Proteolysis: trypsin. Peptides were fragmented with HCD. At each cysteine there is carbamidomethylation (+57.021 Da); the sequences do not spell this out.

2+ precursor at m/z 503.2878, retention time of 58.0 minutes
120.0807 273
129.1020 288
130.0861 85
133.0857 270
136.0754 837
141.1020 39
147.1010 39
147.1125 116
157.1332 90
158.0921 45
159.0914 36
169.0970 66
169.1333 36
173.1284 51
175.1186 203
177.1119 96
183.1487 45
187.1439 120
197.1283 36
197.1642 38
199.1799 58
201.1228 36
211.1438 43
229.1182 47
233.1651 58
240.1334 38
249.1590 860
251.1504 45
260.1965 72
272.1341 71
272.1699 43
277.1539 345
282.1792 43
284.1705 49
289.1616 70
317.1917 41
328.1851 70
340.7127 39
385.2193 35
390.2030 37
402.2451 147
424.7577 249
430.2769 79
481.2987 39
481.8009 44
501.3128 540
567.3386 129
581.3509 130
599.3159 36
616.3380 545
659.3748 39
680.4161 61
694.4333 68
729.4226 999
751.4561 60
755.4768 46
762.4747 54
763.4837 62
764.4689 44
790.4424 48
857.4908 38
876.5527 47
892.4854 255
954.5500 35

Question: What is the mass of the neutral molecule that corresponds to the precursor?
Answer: 1004.561 Da [(m/z − 1.00728) × 2].

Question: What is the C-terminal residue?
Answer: Arginine, i.e. R.

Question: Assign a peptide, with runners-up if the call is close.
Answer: LYLN[Deamidated]VLNR [almost certain]

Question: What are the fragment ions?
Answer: 175.1186 y_1, 289.1616 y_2, 402.2451 y_3, 501.3128 y_4, 616.3380 y_5, 729.4226 y_6, 892.4854 y_7, 277.1539 b_2, 158.0921 y_1-NH3, 272.1341 y_2-NH3, 385.2193 y_3-NH3, 599.3159 y_5-NH3, 249.1590 a_2, 201.1228 LN[Deamidated]-CO internal, 229.1182 LN[Deamidated] internal, 328.1851 LN[Deamidated]V internal, 136.0754 immonium Y

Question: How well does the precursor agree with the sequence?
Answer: The m/z should be 503.2900 in theory, so the error is -4.4 ppm.